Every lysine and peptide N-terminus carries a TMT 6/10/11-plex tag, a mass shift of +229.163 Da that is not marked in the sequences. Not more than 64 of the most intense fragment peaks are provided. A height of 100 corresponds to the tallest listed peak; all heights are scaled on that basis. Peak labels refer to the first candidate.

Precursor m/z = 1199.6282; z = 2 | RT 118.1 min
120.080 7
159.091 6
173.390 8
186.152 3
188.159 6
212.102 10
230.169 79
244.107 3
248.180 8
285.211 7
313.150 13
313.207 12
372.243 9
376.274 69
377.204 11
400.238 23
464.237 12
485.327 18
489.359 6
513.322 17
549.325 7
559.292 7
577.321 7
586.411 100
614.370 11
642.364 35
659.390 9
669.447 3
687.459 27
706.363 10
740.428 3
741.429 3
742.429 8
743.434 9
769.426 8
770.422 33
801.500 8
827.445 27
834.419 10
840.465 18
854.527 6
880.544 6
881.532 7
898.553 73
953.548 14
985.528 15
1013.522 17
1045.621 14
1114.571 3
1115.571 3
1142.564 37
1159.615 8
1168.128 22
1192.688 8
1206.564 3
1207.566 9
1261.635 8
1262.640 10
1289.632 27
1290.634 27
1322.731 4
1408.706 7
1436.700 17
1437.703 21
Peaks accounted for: imm(F) at 120.080 | imm(W) at 159.091 | cleaved tag at 230.169 | internal-PNT at 313.150 | y1 at 376.274 | b1 at 377.204 | b2-CH4SO at 400.238 | b2 at 464.237 | y2 at 489.359 | b3-CH4SO at 513.322 | a3 at 549.325 | b3 at 577.321 | y3 at 586.411 | b4-CH4SO at 642.364 | y4-H2O at 669.447 | y4 at 687.459 | b4 at 706.363 | b5-CH4SO at 770.422 | y5 at 801.500 | b6-CH4SO at 827.445 | b5 at 834.419 | y6-H2O at 880.544 | y6-NH3 at 881.532 | y6 at 898.553 | b7-CH4SO at 1013.522 | y7 at 1045.621 | b8-CH4SO at 1142.564 | y8 at 1192.688 | b8 at 1206.564 | b9-CH4SO at 1289.632 | b9-CH4SO iso1 at 1290.634 | b10-CH4SO at 1436.700 | b10-CH4SO iso1 at 1437.703
First choice: M(ox)SIEQGWEFFPNTPIK
Reliability: 0.99
Formula: C106[13C]8H170N22[15N]2O30S; Calculated mass: 2397.2444 Da; Explained intensity: 74%; Bond coverage: 13 of 15; Source protein: NADH dehydrogenase [ubiquinone] 1 alpha subcomplex subunit 11 (ND-B14.7, Q7JYH3); Residues: 126-141; Measured neutral mass: 2397.242 Da

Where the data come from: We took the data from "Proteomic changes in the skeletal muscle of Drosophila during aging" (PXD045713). Sample organism: Drosophila melanogaster. Recorded for this sample: run type: fraction series; strain: w1118; material: thorax (skeletal muscle), male; mixed conditions: age 1 week and 8 weeks; fraction: 3. Peptides were generated by digestion with trypsin. The instrument was Orbitrap Fusion, and the fragmentation method was HCD.